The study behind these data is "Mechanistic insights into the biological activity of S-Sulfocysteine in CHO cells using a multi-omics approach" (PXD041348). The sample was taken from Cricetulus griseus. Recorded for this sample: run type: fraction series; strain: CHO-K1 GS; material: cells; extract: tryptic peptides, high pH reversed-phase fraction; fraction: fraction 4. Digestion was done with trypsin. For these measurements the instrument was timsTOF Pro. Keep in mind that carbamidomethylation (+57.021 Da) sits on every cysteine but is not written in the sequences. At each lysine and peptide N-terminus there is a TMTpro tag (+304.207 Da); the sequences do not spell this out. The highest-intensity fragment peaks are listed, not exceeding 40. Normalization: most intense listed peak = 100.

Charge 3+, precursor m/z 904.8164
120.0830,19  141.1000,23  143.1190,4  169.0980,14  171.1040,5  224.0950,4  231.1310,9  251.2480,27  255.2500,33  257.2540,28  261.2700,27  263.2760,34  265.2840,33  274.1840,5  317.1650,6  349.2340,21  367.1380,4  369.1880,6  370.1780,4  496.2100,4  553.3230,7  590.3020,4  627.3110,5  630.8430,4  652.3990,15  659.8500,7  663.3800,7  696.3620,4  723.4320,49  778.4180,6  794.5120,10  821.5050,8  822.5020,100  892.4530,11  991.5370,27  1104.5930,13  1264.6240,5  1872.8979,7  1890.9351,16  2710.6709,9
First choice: TFVAVPASNSGLCIVNDELFVR - 99%
PTMs: only the fixed ones
Elemental formula: C115[13C]7H195N29[15N]2O36S
Monoisotopic mass: 2711.4277 Da
Mass error: -0.1 ppm
Explained intensity: 54%
Precursor neutral mass: 2711.427 Da
Labelled peaks:
y2: 274.1840
y5: 663.3800
y6: 778.4180
y7: 892.4530
y8: 991.5370
y9: 1104.5930
y10: 1264.6240
y17: 1890.9351
b2: 553.3230
b3: 652.3990
b4: 723.4320
b5: 822.5020
y17-18: 1872.8979
a5: 794.5120
int PA-28: 141.1000
int PA: 169.0980
Imm-F: 120.0830